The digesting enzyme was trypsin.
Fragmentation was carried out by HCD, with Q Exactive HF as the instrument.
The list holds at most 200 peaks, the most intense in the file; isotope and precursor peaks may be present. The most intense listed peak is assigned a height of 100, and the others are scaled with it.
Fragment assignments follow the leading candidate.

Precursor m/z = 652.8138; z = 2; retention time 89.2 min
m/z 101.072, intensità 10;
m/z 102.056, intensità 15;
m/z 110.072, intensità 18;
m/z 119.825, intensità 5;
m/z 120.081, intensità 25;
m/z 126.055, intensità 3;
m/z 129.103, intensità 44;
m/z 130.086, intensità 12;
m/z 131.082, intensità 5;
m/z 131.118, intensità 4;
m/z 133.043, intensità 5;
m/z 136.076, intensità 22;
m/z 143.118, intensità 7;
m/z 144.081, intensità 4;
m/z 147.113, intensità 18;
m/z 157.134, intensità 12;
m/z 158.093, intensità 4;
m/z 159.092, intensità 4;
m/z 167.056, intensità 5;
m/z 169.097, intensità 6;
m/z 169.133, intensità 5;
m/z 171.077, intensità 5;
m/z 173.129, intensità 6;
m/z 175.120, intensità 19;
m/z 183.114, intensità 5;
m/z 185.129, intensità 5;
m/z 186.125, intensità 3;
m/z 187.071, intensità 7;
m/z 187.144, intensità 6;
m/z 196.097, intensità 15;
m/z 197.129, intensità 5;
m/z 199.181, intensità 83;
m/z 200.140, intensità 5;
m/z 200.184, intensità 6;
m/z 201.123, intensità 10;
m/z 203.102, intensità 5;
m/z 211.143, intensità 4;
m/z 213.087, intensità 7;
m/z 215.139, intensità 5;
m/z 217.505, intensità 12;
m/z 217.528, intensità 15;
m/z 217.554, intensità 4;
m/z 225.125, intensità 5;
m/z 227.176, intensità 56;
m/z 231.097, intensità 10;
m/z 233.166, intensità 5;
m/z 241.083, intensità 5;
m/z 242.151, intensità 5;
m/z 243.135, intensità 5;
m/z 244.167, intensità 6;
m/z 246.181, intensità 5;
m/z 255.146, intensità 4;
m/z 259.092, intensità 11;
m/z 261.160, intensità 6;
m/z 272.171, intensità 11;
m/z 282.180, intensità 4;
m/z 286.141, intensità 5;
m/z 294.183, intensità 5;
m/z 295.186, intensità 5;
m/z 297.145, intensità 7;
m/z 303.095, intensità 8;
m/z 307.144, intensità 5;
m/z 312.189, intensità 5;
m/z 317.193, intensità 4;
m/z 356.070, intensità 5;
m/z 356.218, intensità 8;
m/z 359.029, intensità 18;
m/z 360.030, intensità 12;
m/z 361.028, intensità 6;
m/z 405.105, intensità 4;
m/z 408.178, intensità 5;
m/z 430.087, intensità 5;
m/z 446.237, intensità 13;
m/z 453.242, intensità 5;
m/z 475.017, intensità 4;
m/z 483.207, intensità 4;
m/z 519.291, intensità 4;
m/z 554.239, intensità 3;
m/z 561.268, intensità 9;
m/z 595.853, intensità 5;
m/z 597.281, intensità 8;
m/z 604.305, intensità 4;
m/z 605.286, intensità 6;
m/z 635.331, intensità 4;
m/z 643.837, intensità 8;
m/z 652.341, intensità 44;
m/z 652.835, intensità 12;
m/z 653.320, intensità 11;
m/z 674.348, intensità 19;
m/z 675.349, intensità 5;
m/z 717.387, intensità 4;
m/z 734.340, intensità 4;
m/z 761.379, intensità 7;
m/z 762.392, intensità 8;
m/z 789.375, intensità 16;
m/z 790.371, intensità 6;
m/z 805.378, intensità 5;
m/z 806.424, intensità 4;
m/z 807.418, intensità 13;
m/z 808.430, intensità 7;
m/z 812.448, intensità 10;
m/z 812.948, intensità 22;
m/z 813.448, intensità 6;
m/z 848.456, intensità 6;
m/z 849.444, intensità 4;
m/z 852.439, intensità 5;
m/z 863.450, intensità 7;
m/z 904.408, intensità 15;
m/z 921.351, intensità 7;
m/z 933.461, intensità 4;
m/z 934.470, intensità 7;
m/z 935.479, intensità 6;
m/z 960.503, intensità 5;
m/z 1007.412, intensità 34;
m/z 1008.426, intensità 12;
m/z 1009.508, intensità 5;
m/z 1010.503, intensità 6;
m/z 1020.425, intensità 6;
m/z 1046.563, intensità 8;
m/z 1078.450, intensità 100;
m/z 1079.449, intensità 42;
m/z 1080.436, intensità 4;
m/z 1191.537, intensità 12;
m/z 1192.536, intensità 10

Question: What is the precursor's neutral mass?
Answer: The neutral mass is 1303.613 Da, from (m/z − 1.00728) × 2.

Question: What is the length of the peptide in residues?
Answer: 12 residues long.

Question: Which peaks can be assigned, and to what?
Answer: [(175.120, "y1 +R"), (317.193, "y3 +AA"), (446.237, "y4 +E"), (561.268, "y5 +D"), (674.348, "y6 +L"), (789.375, "y7 +D"), (904.408, "y8 +D"), (1007.412, "y9 +C"), (1078.450, "y10 +A"), (1191.537, "y11 +L"), (227.176, "b2 +IL"), (158.093, "y1-17"), (199.181, "a2"), (405.105, "int ACDD"), (102.056, "imm E"), (200.184, "a2 iso1"), (675.349, "y6 iso1"), (790.371, "y7 iso1"), (1079.449, "y10 iso1"), (1192.536, "y11 iso1")]

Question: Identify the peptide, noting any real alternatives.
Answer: ILACDDLDEAAR
ID confidence: very high, 99%
Lower-ranked matches: none in contention

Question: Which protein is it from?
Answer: Succinate--CoA ligase [ADP-forming] subunit beta, mitochondrial (SUCLA2, Q9P2R7), residues 427 to 438.